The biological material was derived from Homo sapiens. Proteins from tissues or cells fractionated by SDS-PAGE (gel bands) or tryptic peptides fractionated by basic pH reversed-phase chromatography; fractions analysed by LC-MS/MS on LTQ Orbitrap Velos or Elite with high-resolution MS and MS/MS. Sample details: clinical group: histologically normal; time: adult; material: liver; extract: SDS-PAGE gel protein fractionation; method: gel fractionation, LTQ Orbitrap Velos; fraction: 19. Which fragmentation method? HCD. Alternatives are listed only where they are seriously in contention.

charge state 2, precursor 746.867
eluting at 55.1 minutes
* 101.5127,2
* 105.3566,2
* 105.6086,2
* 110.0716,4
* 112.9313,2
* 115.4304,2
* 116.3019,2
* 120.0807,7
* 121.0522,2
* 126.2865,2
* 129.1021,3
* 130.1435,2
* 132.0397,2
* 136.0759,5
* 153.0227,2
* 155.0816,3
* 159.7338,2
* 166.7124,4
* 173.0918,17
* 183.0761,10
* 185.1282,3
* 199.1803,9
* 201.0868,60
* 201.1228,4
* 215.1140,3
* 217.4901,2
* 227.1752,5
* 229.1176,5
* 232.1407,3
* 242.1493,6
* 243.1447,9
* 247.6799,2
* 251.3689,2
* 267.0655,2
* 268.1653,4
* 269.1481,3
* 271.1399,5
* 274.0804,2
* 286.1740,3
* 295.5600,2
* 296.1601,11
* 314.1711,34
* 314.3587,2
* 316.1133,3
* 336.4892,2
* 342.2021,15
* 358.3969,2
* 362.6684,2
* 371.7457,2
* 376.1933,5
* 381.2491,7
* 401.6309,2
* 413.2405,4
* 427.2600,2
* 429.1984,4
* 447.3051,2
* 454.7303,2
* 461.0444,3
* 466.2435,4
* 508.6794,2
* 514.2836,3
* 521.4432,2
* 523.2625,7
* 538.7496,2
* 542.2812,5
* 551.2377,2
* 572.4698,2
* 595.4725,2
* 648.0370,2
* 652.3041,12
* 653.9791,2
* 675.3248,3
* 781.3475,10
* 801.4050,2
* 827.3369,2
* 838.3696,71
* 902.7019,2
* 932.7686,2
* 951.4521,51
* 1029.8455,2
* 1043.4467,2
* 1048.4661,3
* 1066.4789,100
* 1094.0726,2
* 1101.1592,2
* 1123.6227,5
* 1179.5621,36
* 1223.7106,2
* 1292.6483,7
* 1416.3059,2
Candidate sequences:
1. EALIDLGEEFSGRG (secure)
Modified residues: none
Theoretical neutral mass: 1491.7205 Da
Explained intensity: 76%
Bonds covered: 10 of 13
Residues the ladder does not order: E1-A2, S11-G12, R13-G14
Identified fragments: 120.0807 is F immonium, 173.0918 is a2, 183.0761 is b2-H2O, 185.1282 is int(AL), 199.1803 is int(LI-CO), 201.0868 is b2, 201.1228 is int(ID-CO), 215.1140 is y2-NH3, 227.1752 is int(LI), 229.1176 is int(ID), 232.1407 is y2, 286.1740 is a3, 296.1601 is b3-H2O, 314.1711 is b3, 316.1133 is int(GEE), 342.2021 is int(LID), 376.1933 is y4, 413.2405 is int(ALID), 429.1984 is int(LGEE), 514.2836 is a5, 523.2625 is y5, 542.2812 is b5, 652.3041 is y6, 781.3475 is y7, 838.3696 is y8, 951.4521 is y9, 1048.4661 is y10-H2O, 1066.4789 is y10, 1179.5621 is y11, 1292.6483 is y12